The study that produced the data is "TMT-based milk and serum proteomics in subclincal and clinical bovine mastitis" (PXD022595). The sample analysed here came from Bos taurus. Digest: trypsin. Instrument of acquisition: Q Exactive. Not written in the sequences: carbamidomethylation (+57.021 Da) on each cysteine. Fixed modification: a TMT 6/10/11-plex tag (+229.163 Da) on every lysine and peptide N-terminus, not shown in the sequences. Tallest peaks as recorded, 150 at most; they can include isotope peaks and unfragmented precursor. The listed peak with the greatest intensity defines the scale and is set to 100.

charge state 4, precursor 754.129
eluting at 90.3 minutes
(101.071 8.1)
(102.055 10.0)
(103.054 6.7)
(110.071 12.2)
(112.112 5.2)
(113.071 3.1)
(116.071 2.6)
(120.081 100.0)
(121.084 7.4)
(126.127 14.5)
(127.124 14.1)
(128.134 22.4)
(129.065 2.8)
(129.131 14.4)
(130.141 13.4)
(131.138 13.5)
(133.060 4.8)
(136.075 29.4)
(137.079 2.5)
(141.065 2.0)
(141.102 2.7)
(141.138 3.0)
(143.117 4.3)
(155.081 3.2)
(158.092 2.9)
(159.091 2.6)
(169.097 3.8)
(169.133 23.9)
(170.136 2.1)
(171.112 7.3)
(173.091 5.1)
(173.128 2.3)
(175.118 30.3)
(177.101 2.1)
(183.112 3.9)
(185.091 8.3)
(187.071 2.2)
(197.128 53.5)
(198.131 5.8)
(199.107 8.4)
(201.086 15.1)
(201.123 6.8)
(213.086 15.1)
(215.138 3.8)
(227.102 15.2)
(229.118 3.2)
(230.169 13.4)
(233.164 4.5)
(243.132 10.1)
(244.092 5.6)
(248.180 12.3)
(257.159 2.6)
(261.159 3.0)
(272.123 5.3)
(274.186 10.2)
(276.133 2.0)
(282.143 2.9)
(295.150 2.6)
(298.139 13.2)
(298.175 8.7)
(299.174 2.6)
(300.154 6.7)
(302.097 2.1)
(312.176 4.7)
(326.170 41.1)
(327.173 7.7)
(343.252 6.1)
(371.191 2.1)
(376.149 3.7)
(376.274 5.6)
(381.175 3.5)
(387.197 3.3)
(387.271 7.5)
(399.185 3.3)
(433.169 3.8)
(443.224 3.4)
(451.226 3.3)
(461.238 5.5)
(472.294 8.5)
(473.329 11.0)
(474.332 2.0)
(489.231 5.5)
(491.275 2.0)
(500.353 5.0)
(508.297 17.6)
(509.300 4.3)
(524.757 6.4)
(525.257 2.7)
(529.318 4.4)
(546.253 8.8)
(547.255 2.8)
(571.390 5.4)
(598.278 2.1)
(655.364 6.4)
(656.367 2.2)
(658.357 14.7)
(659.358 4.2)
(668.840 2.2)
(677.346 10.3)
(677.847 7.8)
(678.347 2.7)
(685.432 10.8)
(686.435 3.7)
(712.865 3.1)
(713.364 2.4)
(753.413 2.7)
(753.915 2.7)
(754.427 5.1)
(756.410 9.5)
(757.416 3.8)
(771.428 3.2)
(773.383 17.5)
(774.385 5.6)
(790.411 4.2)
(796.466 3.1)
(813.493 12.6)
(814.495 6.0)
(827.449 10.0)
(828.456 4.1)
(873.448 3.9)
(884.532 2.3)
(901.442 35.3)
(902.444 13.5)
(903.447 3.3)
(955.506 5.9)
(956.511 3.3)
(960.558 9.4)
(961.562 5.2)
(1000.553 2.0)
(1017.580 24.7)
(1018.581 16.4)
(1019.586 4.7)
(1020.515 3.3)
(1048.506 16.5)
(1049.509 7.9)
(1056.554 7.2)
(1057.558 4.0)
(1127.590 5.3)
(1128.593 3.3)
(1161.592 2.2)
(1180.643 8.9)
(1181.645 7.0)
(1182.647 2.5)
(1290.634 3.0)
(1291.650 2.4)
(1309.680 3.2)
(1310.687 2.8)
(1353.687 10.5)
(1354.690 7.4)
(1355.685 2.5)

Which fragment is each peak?
imm(F) = 120.081, b_6 = 901.442, y_1 = 175.118, reporter = 128.134, y_4 = 508.297, b_5 = 773.383, b_7 = 1048.506, b_4 = 658.357, reporter = 126.127, reporter = 129.131, reporter = 127.124, reporter = 131.138, b_6 iso1 = 902.444, reporter = 130.141, whole tag = 230.169, EAP internal = 298.139, imm(H) = 110.071, y_12 = 1353.687, y_12²⁺ = 677.346, y_7 = 827.449, imm(E) = 102.055, y_6 = 756.410, b_2 = 472.294, imm(Q) = 101.071, b_7 iso1 = 1049.509, y_12²⁺ iso1 = 677.847, y_12 iso1 = 1354.690, imm(F) iso1 = 121.084, y_9 = 1056.554, EVA internal = 300.154, y_5 = 655.364, b_1 = 343.252, y_8 = 955.506, b_5 iso1 = 774.385, y_10 = 1127.590, AEA internal = 272.123, y_2 = 312.176, b_3 = 529.318, y_4 iso1 = 509.300, b_4 iso1 = 659.358, y_7 iso1 = 828.456, y_9 iso1 = 1057.558, a_6 = 873.448, y_6 iso1 = 757.416, a_7 = 1020.515, PEAT internal = 399.185, y_8 iso1 = 956.511, b_6 iso2 = 903.447, y_10 iso1 = 1128.593, y_13²⁺ = 712.865, b_9 = 1290.634, EVA-H2O internal = 282.143, y_1-NH3 = 158.092, y_12²⁺ iso2 = 678.347, y_2-NH3 = 295.150, y_12 iso2 = 1355.685, y_13²⁺ iso1 = 713.364, b_8 = 1161.592, y_5 iso1 = 656.367, PEATQA internal = 598.278, VAEA internal = 371.191, GED internal = 302.097, y_4-NH3 = 491.275

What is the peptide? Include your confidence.
- LEGEDQFLEVAEAPEATQATFPVHR | 99%

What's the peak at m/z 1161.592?
m/z 1161.592 represents b_8, namely the first 8 residues (LEGEDQFL), charge 1+.

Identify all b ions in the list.
b1, b2, b3, b4, b5, b6, b7, b8 and b9.